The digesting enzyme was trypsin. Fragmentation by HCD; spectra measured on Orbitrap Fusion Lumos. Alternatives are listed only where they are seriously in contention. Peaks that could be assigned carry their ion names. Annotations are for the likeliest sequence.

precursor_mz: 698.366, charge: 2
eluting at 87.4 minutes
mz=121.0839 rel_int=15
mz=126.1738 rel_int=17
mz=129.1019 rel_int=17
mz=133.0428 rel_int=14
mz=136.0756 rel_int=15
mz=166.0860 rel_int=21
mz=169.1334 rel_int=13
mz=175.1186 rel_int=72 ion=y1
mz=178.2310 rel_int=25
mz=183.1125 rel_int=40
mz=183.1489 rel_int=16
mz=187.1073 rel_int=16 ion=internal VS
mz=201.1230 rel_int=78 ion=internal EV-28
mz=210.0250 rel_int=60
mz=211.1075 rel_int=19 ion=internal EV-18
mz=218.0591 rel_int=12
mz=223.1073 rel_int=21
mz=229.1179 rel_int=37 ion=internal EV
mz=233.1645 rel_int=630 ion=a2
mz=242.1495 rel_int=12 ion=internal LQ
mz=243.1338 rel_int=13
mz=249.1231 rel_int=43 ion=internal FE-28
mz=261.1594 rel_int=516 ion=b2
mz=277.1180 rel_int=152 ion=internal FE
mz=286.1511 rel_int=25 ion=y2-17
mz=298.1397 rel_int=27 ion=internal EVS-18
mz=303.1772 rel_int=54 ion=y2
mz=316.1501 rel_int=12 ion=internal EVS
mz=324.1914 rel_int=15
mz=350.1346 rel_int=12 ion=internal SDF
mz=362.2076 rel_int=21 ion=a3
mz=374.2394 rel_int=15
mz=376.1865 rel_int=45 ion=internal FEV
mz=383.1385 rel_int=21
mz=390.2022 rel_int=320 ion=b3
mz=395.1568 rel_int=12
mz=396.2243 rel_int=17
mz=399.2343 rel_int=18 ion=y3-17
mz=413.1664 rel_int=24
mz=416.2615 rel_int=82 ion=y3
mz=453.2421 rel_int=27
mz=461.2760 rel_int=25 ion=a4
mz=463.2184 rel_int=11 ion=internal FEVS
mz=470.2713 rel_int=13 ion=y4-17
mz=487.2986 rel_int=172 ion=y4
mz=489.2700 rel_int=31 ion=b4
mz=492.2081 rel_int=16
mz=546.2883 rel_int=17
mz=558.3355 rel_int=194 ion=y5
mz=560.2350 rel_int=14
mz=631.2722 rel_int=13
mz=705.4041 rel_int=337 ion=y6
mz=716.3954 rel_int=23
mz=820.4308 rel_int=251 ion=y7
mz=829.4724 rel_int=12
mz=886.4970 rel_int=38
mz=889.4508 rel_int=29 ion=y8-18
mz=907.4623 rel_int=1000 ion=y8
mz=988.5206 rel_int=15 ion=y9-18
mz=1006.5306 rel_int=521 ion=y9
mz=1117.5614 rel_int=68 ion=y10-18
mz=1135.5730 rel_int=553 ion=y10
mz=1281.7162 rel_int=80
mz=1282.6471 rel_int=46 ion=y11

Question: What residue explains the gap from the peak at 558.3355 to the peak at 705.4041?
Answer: Taking the difference yields 147.0686, in agreement with phenylalanine (F), residue mass 147.0684.

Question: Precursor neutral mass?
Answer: Evaluating 2 × (m/z − 1.00728) gives 1394.717 Da.

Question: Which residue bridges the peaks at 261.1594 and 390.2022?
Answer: The step is 129.0428; glutamate (E) has residue mass 129.0426 and matches it.

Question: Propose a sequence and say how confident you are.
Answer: LFEVSDFAALQR
ID confidence: 99%

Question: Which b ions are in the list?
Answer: b2, b3 and b4.